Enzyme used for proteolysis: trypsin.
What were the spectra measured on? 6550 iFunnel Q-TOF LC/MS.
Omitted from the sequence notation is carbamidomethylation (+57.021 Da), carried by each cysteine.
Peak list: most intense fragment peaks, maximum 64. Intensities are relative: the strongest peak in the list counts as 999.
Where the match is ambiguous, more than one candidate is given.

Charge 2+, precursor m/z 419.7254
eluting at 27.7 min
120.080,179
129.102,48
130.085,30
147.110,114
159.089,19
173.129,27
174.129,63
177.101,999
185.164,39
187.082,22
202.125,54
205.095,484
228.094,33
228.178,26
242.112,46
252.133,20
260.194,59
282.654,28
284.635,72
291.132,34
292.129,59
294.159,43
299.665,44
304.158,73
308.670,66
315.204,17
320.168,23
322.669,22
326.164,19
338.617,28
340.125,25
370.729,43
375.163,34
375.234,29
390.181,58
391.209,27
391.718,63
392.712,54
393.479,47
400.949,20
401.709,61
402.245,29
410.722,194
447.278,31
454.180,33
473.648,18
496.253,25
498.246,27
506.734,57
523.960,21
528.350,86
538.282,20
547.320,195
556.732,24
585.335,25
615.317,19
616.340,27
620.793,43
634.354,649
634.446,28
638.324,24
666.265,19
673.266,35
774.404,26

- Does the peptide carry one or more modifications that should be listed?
  None.

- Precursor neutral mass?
  By the relation M = (m/z − 1.00728) × 2, M is 837.436 Da.

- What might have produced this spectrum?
    GFSTWLK (confidence 0.95)

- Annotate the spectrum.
  177.101 is a(2), 634.354 is y(5), 205.095 is b(2), 547.320 is y(4), 410.722 is p-H2O++, 120.080 is F immonium, 147.110 is y(1), 308.670 is y(5)-H2O++, 260.194 is y(2), 292.129 is b(3), 129.102 is y(1)-H2O, 375.163 is b(4)-H2O, 130.085 is y(1)-NH3, 616.340 is y(5)-H2O, 391.209 is y(6)++, 187.082 is b(2)-H2O, 159.089 is W immonium

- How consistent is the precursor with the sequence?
  m/z (calc) = 419.7265; error = -2.7 ppm.

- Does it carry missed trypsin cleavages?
  No site was missed.